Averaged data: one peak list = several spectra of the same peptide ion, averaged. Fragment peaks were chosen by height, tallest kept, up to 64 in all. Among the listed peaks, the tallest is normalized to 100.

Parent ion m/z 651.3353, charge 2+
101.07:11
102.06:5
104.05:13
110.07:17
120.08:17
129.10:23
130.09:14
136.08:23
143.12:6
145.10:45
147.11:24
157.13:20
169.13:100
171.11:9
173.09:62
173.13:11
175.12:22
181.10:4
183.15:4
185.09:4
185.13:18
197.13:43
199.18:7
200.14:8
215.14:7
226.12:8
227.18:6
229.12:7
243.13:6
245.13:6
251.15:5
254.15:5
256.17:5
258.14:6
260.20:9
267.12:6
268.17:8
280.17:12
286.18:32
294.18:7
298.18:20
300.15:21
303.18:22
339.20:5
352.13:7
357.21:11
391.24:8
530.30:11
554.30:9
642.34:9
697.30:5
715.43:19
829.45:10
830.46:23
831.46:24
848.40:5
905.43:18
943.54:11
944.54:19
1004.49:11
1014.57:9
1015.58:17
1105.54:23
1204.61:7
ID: PVTVGYMYMLK
Conf.: 0.99
Modified residues: none | Chemical formula: C61H96N12O15S2 | Share of listed intensity explained: 40% | From protein: DNA-directed RNA polymerase subunit beta (rpoB, P0A8V2)
Annotation:
mz,ion
147.11,y1
260.20,y2
391.24,y3
554.30,y4
848.40,y6
905.43,y7
1004.49,y8
1105.54,y9
1204.61,y10
197.13,b2
298.18,b3
129.10,y1-H2O
130.09,y1-NH3
280.17,b3-H2O
169.13,a2
258.14,int(TVG)
352.13,int(GYM)
357.21,int(VTVG)
104.05,Imm-M
136.08,Imm-Y

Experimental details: The biological material was derived from Escherichia coli. The spectra were recorded with HCD fragmentation.